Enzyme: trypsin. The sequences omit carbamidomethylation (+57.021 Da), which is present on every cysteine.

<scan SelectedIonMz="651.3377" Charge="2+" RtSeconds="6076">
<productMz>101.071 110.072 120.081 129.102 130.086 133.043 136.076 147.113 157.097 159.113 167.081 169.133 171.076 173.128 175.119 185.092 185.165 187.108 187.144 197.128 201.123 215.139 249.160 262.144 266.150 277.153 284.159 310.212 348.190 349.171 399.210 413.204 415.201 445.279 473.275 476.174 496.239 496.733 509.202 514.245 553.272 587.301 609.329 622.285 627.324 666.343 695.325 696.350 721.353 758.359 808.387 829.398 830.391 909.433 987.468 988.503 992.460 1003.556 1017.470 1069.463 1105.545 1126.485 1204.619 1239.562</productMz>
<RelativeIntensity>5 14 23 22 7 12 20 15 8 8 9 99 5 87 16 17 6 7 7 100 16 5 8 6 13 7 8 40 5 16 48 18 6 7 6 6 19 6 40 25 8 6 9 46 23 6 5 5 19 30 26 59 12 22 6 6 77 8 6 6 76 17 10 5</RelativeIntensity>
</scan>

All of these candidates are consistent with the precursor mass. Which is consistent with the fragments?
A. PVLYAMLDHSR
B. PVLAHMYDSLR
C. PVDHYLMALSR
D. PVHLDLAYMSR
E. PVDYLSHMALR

The answer is PVLYAMLDHSR, option A. Matches among the b and y ions: 15 for A, 8 for B, 5 for C, 5 for D and 5 for E.

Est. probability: 0.99
Marked peaks:
b2	197.128
a2	169.133
y8	992.460
y9	1105.545
y7	829.398
y3	399.210
b3	310.212
y6	758.359
y4	514.245
y5	627.324
imm Y	136.076
y1	175.119
imm H	110.072
y10	1204.619
y9²⁺	553.272
int LY-CO	249.160
a4	445.279
int LY	277.153
b4	473.275
y8²⁺	496.733
y7²⁺	415.201
int LYA	348.190